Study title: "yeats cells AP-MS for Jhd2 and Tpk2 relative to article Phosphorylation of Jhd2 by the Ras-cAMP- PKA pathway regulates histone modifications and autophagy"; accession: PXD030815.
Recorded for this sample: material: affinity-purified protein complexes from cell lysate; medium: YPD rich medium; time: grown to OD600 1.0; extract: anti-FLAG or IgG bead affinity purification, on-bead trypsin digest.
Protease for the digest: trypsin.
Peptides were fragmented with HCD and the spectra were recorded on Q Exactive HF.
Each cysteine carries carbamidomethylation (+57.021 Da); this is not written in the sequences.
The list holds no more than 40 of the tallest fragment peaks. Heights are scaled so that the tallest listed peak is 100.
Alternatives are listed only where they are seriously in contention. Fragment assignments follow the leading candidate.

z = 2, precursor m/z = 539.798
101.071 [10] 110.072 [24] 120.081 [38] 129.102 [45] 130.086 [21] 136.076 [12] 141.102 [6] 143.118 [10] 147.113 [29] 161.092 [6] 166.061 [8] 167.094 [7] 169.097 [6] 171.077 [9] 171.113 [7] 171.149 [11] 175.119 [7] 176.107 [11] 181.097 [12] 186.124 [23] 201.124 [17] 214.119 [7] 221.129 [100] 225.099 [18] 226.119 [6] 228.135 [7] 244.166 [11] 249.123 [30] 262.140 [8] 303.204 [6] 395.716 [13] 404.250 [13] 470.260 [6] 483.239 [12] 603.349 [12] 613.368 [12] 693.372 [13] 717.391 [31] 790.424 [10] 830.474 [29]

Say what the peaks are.
101.071 (immonium Q), 120.081 (immonium F), 129.102 (y1-H2O), 130.086 (y1-NH3), 147.113 (y1), 221.129 (a2), 228.135 (internal-IN), 249.123 (b2), 303.204 (y3), 404.250 (y4), 603.349 (y6), 717.391 (y7), 830.474 (y8)

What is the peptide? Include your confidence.
1) TFINAQTGVK | 99%

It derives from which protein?
1,3-beta-glucan synthase component FKS1 (FKS1, P38631), residues 1580 to 1589 (shared; other genes: 1).

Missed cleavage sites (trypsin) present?
Count: 0.